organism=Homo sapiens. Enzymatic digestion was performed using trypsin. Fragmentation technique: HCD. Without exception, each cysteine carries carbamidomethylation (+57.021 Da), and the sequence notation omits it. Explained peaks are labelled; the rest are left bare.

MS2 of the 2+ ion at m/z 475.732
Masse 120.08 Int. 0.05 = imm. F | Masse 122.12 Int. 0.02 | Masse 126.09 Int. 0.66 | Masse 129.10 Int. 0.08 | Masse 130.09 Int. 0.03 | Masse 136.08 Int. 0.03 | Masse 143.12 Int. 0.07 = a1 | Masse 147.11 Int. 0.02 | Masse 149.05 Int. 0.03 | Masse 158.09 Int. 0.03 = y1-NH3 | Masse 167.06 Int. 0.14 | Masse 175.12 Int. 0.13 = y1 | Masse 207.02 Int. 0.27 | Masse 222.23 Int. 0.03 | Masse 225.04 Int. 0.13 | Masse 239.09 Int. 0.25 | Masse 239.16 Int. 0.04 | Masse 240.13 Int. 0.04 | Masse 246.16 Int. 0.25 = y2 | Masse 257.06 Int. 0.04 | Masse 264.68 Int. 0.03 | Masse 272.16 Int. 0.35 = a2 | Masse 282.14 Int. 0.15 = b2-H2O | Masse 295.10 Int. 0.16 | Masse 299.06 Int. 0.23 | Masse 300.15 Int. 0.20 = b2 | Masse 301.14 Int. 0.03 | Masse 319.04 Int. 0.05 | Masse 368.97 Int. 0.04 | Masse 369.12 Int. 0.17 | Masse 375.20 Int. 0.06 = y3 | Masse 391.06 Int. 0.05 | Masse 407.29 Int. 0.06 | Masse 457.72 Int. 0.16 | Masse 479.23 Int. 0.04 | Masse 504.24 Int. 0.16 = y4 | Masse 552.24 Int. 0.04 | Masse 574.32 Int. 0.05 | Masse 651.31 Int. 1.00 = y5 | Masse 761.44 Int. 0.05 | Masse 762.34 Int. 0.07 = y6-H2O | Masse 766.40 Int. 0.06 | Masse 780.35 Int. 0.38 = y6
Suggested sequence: [+42.0106]-KEFEEAR
Conf.: secure
Molecular formula: C41H63N11O15
Monoisotopic mass: 949.4505 Da
Intensity explained: 49%
Bond coverage: 6 of 6
Species: Homo sapiens
Order not shown by the fragments: none